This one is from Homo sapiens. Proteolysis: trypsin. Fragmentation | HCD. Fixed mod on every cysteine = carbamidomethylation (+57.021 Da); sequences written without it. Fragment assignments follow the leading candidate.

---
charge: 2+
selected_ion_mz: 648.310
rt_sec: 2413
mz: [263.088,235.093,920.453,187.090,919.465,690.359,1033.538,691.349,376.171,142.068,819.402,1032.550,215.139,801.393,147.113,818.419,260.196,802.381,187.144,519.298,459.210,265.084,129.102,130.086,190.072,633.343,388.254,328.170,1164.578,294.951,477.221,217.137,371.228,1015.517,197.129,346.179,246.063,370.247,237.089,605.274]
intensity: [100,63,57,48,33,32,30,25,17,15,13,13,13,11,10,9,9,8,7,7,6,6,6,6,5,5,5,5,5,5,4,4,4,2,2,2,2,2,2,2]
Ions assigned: {"147.113": "y1 +K", "260.196": "y2 +L", "388.254": "y3 +Q", "519.298": "y4 +M", "691.349": "y6 +GN[Deamidated]", "346.179": "y6++", "819.402": "y7 +Q", "920.453": "y8 +T", "1033.538": "y9 +I", "1164.578": "y10 +M", "263.088": "b2 +MM", "376.171": "b3 +I", "477.221": "b4 +T", "605.274": "b5 +Q", "129.102": "y1-H2O", "130.086": "y1-NH3", "370.247": "y3-H2O", "371.228": "y3-NH3", "802.381": "y7-NH3", "1015.517": "y9-H2O", "459.210": "b4-H2O", "235.093": "a2", "187.144": "internal IT-CO", "197.129": "internal IT-H2O", "215.139": "internal IT"}
Sequence: MMITQGN[Deamidated]MQLK
Confidence: 50%
Close rivals: MMITQ[Deamidated]GNMQLK, probability 50%
These differ only in where the modification sits.
Source protein: LYR motif-containing protein 2 (LYRM2, Q9NU23)
Neutral mass: 1294.605 Da